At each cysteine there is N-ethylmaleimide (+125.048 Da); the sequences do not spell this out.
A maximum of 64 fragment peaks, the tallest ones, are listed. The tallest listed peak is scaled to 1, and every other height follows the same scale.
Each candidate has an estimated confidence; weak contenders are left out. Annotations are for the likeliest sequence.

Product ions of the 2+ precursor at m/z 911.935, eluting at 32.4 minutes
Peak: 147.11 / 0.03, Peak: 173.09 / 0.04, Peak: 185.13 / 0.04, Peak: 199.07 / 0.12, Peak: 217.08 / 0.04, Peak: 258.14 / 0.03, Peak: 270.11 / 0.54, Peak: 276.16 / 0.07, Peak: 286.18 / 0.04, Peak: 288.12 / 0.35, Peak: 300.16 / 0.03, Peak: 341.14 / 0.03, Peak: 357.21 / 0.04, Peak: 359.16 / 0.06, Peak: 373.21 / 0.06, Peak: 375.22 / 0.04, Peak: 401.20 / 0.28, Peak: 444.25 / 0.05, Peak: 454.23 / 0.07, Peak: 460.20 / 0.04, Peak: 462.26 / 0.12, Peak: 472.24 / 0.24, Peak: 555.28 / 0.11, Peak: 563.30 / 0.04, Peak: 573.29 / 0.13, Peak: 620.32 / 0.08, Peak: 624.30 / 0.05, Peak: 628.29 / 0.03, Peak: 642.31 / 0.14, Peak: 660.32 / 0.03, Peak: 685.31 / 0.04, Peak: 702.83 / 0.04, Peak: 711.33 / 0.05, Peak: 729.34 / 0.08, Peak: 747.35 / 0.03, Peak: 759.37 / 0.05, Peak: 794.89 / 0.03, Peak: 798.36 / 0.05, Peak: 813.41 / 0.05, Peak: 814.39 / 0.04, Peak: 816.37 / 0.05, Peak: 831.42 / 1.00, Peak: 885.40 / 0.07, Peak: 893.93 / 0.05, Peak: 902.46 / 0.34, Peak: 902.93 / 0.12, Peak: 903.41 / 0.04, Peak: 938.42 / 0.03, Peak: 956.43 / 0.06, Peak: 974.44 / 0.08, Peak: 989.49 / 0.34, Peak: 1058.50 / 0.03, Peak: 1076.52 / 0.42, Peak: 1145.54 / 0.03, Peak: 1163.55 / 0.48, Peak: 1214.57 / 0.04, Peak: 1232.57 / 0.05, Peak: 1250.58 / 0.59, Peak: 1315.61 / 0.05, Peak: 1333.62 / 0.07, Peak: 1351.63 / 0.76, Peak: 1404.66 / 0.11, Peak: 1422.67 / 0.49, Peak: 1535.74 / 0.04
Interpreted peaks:
m/z 147.11: y1 +K
m/z 276.16: y2 +E
m/z 375.22: y3 +V
m/z 462.26: y4 +S
m/z 563.30: y5 +T
m/z 620.32: y6 +G
m/z 831.42: y8 +PN
m/z 902.46: y9 +A
m/z 989.49: y10 +S
m/z 1076.52: y11 +S
m/z 1163.55: y12 +S
m/z 1250.58: y13 +S
m/z 1351.63: y14 +T
m/z 1422.67: y15 +A
m/z 1535.74: y16 +L
m/z 217.08: b2 +DT
m/z 288.12: b3 +A
m/z 401.20: b4 +L
m/z 472.24: b5 +A
m/z 573.29: b6 +T
m/z 660.32: b7 +S
m/z 747.35: b8 +S
m/z 258.14: y2-18
m/z 357.21: y3-18
m/z 444.25: y4-18
m/z 813.41: y8-18
m/z 814.39: y8-17
m/z 1058.50: y11-18
m/z 1145.54: y12-18
m/z 1232.57: y13-18
m/z 1333.62: y14-18
m/z 1404.66: y15-18
m/z 702.83: y15-18^2
m/z 759.37: y16-18^2
m/z 794.89: y17-18^2
m/z 199.07: b2-18
m/z 270.11: b3-18
m/z 454.23: b5-18
m/z 555.28: b6-18
m/z 642.31: b7-18
m/z 729.34: b8-18
m/z 816.37: b9-18
m/z 974.44: b11-18
m/z 373.21: a4
m/z 902.93: parent-18^2
m/z 173.09: internal-TA
m/z 185.13: internal-AL
m/z 286.18: internal-TAL
Potential peptides:
1. DTALATSSSSAPNGTSVEK: 99%
Chemical formula: C73H123N21O33; Theoretical neutral mass: 1821.8592 Da; Bonds covered: 16 of 18; Protein: glycerol kinase (FGENESH: predicted gene_14.241, A0A0K3CQU6); Protein positions: 455-473; Taxon: Rhodotorula toruloides; Observed mass: 1821.855 Da

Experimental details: The study covers Yarrowia lipolytica and Rhodotorula toruloides. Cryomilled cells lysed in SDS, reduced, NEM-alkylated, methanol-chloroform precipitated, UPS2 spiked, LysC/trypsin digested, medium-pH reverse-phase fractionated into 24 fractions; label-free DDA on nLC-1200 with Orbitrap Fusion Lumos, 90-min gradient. The sample: strain: IFO0880; material: cells; method: label-free data-dependent acquisition, Orbitrap Fusion Lumos. Enzyme used for proteolysis: trypsin. Precursor fragmentation: HCD.